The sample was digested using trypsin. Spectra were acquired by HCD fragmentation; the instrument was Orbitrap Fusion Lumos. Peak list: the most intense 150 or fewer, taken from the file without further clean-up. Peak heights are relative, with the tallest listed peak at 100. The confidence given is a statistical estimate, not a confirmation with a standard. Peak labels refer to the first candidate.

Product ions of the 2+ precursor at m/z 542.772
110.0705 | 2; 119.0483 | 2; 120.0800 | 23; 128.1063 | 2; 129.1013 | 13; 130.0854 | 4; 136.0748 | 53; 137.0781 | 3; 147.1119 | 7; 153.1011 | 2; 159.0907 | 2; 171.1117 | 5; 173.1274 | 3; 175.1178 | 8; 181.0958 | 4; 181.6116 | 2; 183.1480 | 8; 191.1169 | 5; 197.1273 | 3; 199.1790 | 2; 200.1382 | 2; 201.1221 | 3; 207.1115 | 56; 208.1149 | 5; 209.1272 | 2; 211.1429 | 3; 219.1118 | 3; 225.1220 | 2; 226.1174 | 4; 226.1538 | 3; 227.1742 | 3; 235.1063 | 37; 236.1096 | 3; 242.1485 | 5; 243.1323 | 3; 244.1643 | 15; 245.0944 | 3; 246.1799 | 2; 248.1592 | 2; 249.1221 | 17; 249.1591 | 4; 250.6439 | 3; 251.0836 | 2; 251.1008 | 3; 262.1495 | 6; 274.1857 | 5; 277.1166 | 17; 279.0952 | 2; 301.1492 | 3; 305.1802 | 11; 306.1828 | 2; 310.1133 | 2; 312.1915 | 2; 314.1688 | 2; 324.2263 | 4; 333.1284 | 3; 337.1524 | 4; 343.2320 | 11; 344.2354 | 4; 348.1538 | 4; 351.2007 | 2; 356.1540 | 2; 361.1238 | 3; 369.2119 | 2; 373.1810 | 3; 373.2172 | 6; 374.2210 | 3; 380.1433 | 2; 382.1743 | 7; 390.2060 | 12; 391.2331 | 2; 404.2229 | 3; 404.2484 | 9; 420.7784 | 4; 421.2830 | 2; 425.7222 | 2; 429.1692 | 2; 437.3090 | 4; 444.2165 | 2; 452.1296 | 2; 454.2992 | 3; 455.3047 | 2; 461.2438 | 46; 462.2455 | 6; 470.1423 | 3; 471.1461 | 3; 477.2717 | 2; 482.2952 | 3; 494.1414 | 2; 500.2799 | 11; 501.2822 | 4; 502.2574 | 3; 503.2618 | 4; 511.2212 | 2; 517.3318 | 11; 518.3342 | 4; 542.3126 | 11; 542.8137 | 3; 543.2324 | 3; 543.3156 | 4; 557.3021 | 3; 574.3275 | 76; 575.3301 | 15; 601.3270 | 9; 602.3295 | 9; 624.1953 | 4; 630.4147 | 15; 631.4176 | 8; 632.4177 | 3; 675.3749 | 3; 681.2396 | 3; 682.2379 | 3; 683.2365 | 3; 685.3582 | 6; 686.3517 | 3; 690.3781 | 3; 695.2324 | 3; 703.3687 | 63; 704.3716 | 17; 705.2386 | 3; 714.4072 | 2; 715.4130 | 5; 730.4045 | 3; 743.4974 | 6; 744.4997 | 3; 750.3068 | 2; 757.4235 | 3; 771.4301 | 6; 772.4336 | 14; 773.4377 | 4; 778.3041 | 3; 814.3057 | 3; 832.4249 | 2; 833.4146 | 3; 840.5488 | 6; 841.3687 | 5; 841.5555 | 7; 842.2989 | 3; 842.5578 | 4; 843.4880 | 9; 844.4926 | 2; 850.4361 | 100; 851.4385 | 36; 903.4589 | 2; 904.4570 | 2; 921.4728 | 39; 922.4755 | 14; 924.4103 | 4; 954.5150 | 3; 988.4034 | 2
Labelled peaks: 850.4361 is y7 | 574.3275 is y5 | 703.3687 is y6 | 207.1115 is a2 | 136.0748 is imm(Y) | 461.2438 is y4 | 921.4728 is y8 | 235.1063 is b2 | 851.4385 is y7 isotope | 120.0800 is imm(F) | 704.3716 is y6 isotope | 249.1221 is int FE-CO | 277.1166 is int FE | 575.3301 is y5 isotope | 922.4755 is y8 isotope | 390.2060 is y3 | 175.1178 is y1 | 382.1743 is b3 | 262.1495 is y2 | 462.2455 is y4 isotope | 685.3582 is y6-H2O | 191.1169 is int AF-CO | 208.1149 is a2 isotope | 348.1538 is int AFE | 833.4146 is y7-NH3 | 236.1096 is b2 isotope | 373.1810 is y3-NH3 | 557.3021 is y5-NH3 | 219.1118 is int AF | 243.1323 is int EL | 137.0781 is imm(Y) isotope | 444.2165 is y4-NH3 | 832.4249 is y7-H2O | 314.1688 is int ELA | 425.7222 is y7++ | 225.1220 is int EL-H2O | 903.4589 is y8-H2O
Peptide call: YAFELAQSR
Confidence in the match: very strong
Modifications: none
Chemical formula: C49H73N13O15
Calculated mass: 1083.5349 Da
Matched intensity: 60%
Bonds covered: 8 of 8
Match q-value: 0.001
Observed mass: 1083.529 Da
Order taken from the database: none